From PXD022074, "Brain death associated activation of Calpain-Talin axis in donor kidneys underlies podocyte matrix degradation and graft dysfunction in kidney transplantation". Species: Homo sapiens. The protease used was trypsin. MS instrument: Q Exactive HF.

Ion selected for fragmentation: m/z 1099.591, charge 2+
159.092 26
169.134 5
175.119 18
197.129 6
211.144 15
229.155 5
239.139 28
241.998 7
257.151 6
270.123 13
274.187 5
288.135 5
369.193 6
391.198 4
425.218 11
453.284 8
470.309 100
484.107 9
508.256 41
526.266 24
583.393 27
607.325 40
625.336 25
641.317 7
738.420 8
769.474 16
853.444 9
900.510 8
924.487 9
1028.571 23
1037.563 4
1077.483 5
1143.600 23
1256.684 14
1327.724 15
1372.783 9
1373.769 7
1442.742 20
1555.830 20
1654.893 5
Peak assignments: W immonium at 159.092; internal PV-CO at 169.134; y1 at 175.119; internal PV at 197.129; internal LP at 211.144; a2 at 229.155; b2-H2O at 239.139; b2 at 257.151; internal WT-H2O at 270.123; y2 at 274.187; internal WT at 288.135; b3-H2O at 425.218; y4-NH3 at 453.284; y4 at 470.309; b4-H2O at 526.266; y5 at 583.393; b5-H2O at 625.336; b6-H2O at 738.420; y6 at 769.474; b7-H2O at 853.444; y7 at 900.510; b8-H2O at 924.487; y8 at 1028.571; b9-H2O at 1037.563; y9 at 1143.600; y10 at 1256.684; y11 at 1327.724; y12 at 1442.742; y13 at 1555.830; y14 at 1654.893
Proposed peptide: (ac)-TLWTVLDAIDQMWLPVVR
Estimated probability: 60%
Other possibilities: n/a
Measured neutral mass: 2197.167 Da